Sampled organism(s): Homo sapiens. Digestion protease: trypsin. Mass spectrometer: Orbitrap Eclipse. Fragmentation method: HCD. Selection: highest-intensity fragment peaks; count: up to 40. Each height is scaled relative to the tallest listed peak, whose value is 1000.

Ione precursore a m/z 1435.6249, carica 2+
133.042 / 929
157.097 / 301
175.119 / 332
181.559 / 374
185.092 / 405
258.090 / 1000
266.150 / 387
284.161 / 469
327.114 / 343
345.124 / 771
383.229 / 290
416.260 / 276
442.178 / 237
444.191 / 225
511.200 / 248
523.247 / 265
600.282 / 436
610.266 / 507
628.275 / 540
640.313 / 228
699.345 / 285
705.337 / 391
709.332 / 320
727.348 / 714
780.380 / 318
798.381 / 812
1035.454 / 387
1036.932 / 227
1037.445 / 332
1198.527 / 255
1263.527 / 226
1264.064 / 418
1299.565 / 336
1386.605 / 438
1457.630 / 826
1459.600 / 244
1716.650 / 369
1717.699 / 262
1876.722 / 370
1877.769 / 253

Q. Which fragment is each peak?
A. imm. C(cam) 133.042, a2 157.097, y1 175.119, b2 185.092, int PC[Carbamidomethyl] 258.090, int PSV-H2O 266.150, int PSV 284.161, b3-H2O 327.114, b3 345.124, int PSVV 383.229, y3 416.260, b4 442.178, int C[Carbamidomethyl]PSV 444.191, b5-H2O 511.200, a6 600.282, b6-H2O 610.266, b6 628.275, int PC[Carbamidomethyl]PSVV 640.313, a7 699.345, y5 705.337, b7-H2O 709.332, b7 727.348, b8-H2O 780.380, b8 798.381, y8 1035.454, y18^2 1036.932, y9 1198.527, y10 1299.565, y11 1386.605, y12 1457.630, y16 1876.722

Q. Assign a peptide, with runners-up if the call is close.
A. SPC[Carbamidomethyl]PSVVAPVC[Carbamidomethyl]GSDASTYSNEC[Carbamidomethyl]ELQR, almost certain, 99%

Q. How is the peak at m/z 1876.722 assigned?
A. m/z 1876.722 is assigned as y16, that is, the last 16 residues (CGSDASTYSNECELQR), charge 1+.